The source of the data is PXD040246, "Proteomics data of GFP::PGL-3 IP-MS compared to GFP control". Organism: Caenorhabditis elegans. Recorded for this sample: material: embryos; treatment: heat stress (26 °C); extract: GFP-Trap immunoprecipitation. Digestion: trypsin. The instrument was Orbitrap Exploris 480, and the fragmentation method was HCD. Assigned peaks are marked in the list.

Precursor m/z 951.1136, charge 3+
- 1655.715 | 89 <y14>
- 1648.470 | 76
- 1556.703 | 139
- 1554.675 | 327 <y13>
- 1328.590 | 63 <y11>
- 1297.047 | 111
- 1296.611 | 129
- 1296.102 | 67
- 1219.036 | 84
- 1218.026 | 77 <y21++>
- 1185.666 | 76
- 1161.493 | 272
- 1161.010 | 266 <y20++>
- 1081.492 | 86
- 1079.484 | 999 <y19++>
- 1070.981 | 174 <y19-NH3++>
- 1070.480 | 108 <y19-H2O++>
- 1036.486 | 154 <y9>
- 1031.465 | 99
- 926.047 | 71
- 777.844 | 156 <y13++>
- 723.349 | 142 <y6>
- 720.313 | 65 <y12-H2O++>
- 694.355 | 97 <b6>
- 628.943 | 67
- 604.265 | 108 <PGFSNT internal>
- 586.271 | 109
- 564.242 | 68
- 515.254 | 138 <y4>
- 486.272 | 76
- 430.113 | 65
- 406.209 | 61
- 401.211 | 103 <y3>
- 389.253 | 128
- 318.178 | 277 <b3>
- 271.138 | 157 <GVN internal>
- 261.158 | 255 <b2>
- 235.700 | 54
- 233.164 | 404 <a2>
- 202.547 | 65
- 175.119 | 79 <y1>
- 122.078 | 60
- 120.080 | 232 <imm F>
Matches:
1. FIGVNYPGFSNTPEYEGQQHANPER - fairly confident
Elemental formula: C127H179N35O41
Theoretical neutral mass: 2850.2998 Da
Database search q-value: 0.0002
From protein: AB hydrolase-1 domain-containing protein (CELE_Y73C8B.2, Q9N4E1)
Position in protein: 75-99
Observed mass: 2850.319 Da
Order not fixed by the main ion series: F1-I2, P7-N11, P13-E14, Y15-E16, G17-Q19, H20-A21, P23-E24